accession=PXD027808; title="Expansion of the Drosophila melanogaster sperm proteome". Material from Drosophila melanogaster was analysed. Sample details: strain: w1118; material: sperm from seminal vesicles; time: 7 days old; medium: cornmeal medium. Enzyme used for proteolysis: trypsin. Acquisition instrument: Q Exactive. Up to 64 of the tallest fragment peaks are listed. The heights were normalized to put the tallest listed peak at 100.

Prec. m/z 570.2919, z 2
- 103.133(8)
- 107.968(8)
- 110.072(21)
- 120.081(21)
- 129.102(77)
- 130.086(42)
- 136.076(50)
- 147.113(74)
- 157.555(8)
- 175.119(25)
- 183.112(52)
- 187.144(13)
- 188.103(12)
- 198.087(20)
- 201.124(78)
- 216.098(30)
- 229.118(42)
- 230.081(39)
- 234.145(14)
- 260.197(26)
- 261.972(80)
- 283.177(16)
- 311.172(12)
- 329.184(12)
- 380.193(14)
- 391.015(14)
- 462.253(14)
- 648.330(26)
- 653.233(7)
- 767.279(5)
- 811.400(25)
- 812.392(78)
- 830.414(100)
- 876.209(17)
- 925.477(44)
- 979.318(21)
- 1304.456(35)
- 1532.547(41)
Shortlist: {"NTLYWSDIK": "99%"}
PTMs: none; Formula: C53H78N12O16; Calculated monoisotopic mass: 1138.5659 Da; Share of listed intensity explained: 34%; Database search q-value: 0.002; Neutral mass: 1138.569 Da
Peak assignments: 129.102 is y1-H2O, 147.113 is y1, 136.076 is imm Y, 130.086 is y1-NH3, 216.098 is b2, 648.330 is y5, 260.197 is y2, 811.400 is y6, 198.087 is b2-H2O, 462.253 is y4, 329.184 is b3, 311.172 is b3-H2O, 188.103 is a2